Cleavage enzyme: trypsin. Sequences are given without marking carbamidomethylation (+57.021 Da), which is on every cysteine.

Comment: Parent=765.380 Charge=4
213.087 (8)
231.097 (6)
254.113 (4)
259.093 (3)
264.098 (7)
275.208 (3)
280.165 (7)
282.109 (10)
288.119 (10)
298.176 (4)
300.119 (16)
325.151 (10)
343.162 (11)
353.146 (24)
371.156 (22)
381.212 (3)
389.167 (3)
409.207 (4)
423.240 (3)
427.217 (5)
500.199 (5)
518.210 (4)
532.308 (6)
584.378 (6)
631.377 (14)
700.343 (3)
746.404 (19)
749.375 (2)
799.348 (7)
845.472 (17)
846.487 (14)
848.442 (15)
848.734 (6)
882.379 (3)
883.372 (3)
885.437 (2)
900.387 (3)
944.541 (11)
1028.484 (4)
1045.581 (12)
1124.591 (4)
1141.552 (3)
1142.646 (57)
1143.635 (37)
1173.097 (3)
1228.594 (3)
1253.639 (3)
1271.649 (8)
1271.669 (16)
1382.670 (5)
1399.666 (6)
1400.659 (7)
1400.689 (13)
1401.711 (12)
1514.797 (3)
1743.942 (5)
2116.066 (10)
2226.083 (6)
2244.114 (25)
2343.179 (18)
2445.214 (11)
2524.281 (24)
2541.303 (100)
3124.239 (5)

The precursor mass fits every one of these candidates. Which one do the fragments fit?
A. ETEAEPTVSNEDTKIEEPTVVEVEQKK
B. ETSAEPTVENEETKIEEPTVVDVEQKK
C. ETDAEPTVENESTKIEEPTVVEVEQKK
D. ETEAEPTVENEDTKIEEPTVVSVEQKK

(B)
Matched b and y ions by option: 4 for A, 15 for B, 4 for C and 4 for D.

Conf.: 99%
Peak assignments: y(22) at 2541.303, y(10) at 1142.646, y(19) at 2244.114, y(22)-NH3 at 2524.281, b(4)-H2O at 371.156, y(6) at 746.404, y(20) at 2343.179, y(7) at 845.472, b(3)-H2O at 300.119, y(5) at 631.377, y(9) at 1045.581, VEN internal at 343.162, y(8) at 944.541, SAE internal at 288.119, VEN-H2O internal at 325.151, b(2)-H2O at 213.087, PTV-H2O internal at 280.165, y(4) at 532.308, b(2) at 231.097, b(5)-H2O at 500.199, EPTV internal at 427.217, b(5) at 518.210, PTV internal at 298.176, y(7)^2 at 423.240, y(2) at 275.208, b(4) at 389.167, EE internal at 259.093